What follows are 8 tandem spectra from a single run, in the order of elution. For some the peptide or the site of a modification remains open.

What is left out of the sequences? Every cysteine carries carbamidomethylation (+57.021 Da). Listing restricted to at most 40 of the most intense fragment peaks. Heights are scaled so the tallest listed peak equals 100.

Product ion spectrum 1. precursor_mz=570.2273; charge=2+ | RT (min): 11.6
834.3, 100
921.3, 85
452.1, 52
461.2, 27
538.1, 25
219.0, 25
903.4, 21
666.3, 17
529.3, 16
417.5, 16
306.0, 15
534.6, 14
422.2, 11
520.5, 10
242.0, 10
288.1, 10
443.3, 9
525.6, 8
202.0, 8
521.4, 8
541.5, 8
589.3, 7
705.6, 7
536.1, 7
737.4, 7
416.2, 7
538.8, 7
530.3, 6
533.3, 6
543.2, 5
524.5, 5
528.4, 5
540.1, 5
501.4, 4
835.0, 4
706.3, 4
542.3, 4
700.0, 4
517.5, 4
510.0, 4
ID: AM[Oxidation]SPADECSR 99%
Explained peaks: y7 (834.3), y8 (921.3), y8-H2O++ (452.1), y8++ (461.2), b2 (219.0), y8-H2O (903.4), y5 (666.3), b3 (306.0), y9++ (534.6), y3 (422.2), b3-H2O (288.1), b2-NH3 (202.0), b6 (589.3), y6 (737.4)

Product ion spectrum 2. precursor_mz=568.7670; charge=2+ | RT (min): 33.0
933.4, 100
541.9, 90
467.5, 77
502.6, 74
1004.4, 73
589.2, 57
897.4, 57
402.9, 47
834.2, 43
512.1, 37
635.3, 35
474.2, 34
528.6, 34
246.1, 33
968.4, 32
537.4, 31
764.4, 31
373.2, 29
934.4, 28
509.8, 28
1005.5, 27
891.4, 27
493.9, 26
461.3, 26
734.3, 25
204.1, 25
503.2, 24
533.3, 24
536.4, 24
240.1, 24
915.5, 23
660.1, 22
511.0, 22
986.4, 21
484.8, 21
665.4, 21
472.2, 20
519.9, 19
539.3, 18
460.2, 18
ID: ICVTDSTGVAN 99%
Explained peaks: b9 (933.4), b10 (1004.4), b5 (589.2), b8 (834.2), b4 (474.2), a2 (246.1), y8 (764.4), b3 (373.2), b9 M+1 (934.4), b10 M+1 (1005.5), y5 (461.3), y2 (204.1), b9-H2O (915.5), b10-H2O (986.4)

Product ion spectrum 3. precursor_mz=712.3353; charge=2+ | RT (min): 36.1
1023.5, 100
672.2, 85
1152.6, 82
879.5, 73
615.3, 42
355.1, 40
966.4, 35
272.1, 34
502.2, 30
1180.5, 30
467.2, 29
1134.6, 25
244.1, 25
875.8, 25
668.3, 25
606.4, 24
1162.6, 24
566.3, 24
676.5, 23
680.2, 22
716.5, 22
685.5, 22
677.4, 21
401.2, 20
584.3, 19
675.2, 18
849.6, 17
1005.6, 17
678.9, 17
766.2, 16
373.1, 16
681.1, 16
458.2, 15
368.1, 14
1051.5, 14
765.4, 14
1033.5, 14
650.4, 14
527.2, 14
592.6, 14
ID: K[Formyl]DEGSYTLEEPK 70%; or [Formyl]-KDEGSYTLEEPK 20%
Explained peaks (top candidate): y9 (1023.5), y10 (1152.6), y7 (879.5), y5 (615.3), b6++ or y3-H2O (355.1), y8 (966.4), b2 (272.1), y4 (502.2), b10 (1180.5), y10-H2O (1134.6), y2 or a2 (244.1), b10-H2O (1162.6), y6 (716.5), b3 (401.2), a3 or y3 (373.1), b4 (458.2), b9 (1051.5), b9-H2O (1033.5), b5-H2O (527.2)

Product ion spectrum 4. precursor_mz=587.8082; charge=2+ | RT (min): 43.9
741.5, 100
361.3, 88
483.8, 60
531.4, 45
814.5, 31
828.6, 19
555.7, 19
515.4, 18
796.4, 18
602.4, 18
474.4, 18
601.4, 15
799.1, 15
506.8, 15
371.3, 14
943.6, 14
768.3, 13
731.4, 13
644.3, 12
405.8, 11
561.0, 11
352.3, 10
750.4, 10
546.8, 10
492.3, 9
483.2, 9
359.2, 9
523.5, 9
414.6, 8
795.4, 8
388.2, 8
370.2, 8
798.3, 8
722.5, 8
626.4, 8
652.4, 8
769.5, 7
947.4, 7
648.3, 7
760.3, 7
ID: GSSS[Formyl]SPLGISVR 70%; or GSS[Formyl]SSPLGISVR 10%; or none of these 20%
Explained peaks (top candidate): y7 (741.5), y3 (361.3), y5 (531.4), b9 (814.5), y8 (828.6), b9-H2O (796.4), y4 (474.4), y7++ (371.3), y9 (943.6), b7 (644.3)

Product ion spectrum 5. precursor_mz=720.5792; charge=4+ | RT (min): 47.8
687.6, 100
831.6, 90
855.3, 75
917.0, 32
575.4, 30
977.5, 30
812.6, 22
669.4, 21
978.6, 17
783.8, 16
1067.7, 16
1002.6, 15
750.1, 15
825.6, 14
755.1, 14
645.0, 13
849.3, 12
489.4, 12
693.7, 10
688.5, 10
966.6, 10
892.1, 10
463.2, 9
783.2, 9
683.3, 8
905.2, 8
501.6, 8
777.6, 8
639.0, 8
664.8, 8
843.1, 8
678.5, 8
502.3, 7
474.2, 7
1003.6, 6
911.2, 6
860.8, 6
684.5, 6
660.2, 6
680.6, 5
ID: MGQAGSTISN[Deamidated]SHAQPFDFPDDSQNAKK 35%; or MGQAGSTISNSHAQ[Deamidated]PFDFPDDSQNAKK 25%; or MGQAGSTISNSHAQPFDFPDDSQN[Deamidated]AKK 15%; or MGQAGSTISNSHAQPFDFPDDSQ[Deamidated]NAKK 5%; or none of these 20%
Explained peaks (top candidate): y23+++ (831.6), y24+++ (855.3), y26+++ (917.0), y10++ (575.4), y22+++ (812.6), y19++ (1067.7), y9 (1002.6), y20+++ (750.1), y13++ (755.1), y17+++ (645.0), y17++ (966.6), y18+++ (683.3), y8 (905.2), y9 M+1 (1003.6)

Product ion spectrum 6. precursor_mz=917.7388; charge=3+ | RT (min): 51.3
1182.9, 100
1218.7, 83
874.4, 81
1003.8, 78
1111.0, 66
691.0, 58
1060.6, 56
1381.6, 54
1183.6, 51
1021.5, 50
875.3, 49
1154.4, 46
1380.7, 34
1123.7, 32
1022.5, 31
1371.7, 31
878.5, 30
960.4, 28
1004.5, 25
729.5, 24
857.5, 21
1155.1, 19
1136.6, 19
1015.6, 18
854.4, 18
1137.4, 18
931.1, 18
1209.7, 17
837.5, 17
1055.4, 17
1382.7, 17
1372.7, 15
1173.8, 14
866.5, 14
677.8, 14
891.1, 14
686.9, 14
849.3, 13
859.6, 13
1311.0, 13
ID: MGQAGSTISNSHAQPFDFPDDSQN[Deamidated]AK 35%; or MGQAGSTISNSHAQ[Deamidated]PFDFPDDSQNAK 20%; or MGQAGSTISNSHAQPFDFPDDSQ[Deamidated]NAK 15%; or MGQAGSTISN[Deamidated]SHAQPFDFPDDSQNAK 10%; or none of these 20%
Explained peaks (top candidate): y22++ (1182.9), y25+++ (874.4), y18++ (1003.8), y20++ (1111.0), y12 (1381.6), y21++ (1154.4), y9-H2O (1004.5), y12 M+1 (1382.7), y15++ (859.6), y25++ (1311.0)

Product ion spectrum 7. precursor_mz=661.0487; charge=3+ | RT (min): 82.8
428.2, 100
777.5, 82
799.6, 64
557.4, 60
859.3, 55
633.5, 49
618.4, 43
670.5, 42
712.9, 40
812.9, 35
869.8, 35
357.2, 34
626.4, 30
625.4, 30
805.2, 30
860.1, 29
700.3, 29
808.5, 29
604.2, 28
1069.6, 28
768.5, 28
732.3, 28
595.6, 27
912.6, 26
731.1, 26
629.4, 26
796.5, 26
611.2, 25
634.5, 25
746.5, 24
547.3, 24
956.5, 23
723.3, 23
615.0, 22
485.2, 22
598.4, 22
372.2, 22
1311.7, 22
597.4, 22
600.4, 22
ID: EIFLS[Formyl]QPILLELEAPLK 80%; or none of these 20%
Explained peaks: y4 (428.2), b13++ (777.5), y7 (799.6), y5 (557.4), y11++ or b5 (618.4), y6 (670.5), b12++ (712.9), b14++ (812.9), y15++ (869.8), y3 (357.2), b9 (1069.6), b13-H2O++ (768.5), y8 (912.6), y13-H2O++ (731.1), y14++ (796.5), b6 (746.5), b8 (956.5), b3-H2O (372.2), b11 (1311.7), b5-H2O (600.4)

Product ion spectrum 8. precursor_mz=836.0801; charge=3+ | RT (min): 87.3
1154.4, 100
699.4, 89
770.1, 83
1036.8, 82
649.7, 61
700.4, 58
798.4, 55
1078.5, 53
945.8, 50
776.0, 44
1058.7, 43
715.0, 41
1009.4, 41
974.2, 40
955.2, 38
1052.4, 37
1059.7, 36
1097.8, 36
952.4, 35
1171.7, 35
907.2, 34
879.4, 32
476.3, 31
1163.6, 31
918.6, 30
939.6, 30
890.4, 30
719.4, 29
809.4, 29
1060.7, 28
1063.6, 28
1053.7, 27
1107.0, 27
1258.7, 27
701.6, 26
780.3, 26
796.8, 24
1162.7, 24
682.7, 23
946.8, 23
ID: IACLAGIVFILSGLCSMTGCSLY 90%
Explained peaks: b22-H2O++ (1154.4), b7 (699.4), b13-H2O++ (649.7), b8 (798.4), y9 (1078.5), b9 or b18-H2O++ (945.8), b10 (1058.7), b14++ (715.0), b19-H2O++ (974.2), b10 M+1 (1059.7), b21-H2O++ (1097.8), b11 (1171.7), y8 (918.6), b21++ (1107.0), b12 (1258.7)

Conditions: Organisms in this study: Mus musculus and Rattus norvegicus. Brain or neuron membrane fractions solubilized in CL-91, affinity-purified, run briefly on SDS-PAGE, lanes cut in two sections, in-gel trypsin digest; nanoLC C18, acetic acid/acetonitrile gradient, Orbitrap Elite (CID top10) or Q Exactive HF-X (HCD top25), positive mode. Sample conditions: material: brain membrane fraction; treatment: affinity purification with anti-NRX1-3; method: Orbitrap Elite, CID top10. Proteins were proteolysed with trypsin. Peptide fragmentation: CID. Fragment m/z values are accurate only to about 0.5.